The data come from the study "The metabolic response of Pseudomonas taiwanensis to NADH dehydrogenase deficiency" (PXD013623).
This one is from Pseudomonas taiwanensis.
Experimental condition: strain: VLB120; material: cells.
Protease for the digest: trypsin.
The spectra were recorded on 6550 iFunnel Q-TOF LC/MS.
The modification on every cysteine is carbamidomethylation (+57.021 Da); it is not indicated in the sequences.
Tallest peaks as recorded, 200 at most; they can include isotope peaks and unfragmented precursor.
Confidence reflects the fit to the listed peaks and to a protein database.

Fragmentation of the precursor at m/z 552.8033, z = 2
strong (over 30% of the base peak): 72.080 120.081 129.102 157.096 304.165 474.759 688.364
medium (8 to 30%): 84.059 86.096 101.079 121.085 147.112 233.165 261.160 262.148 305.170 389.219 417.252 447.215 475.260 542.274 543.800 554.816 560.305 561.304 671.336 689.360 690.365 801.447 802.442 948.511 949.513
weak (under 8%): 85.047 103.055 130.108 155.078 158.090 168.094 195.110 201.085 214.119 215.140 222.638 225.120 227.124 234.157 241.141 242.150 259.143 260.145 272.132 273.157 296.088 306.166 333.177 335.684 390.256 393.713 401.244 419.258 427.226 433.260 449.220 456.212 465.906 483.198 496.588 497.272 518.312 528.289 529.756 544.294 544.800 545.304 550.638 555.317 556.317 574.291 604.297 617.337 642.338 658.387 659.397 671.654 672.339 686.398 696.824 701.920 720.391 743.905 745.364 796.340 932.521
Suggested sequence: GVFLQLNADK - 0.99
PTMs: none
Bond coverage: 7 of 9
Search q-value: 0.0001
Protein: Elongation factor Ts (tsf, A0ABR6V547)
Protein positions: 196-205
Interpreted peaks:
a2 129.102
Imm-F 120.081
b2 157.096
b3 304.165
y6 688.364
Imm-V 72.080
y8(2+) 474.759
y8 948.511
y8(2+)+i 475.260
y7 801.447
y8+i 949.513
FL-CO internal 233.165
y5 560.305
Imm-F+i 121.085
b3+i 305.170
precursor-H2O(2+) 543.800
FL internal 261.160
Imm-L/I 86.096
b4 417.252
y4 447.215
y1 147.112
y5+i 561.304
FLQ internal 389.219
y6-NH3 671.336
y3 333.177
precursor-NH3(2+) 544.294
y6-H2O(2+) 335.684
LQ internal 242.150
a2+i 130.108
QLNA internal 427.226
b5-NH3 528.289
precursor-NH3(2+)+i 544.800
y6-NH3+i 672.339
precursor-NH3(2+)+2i 545.304
b6 658.387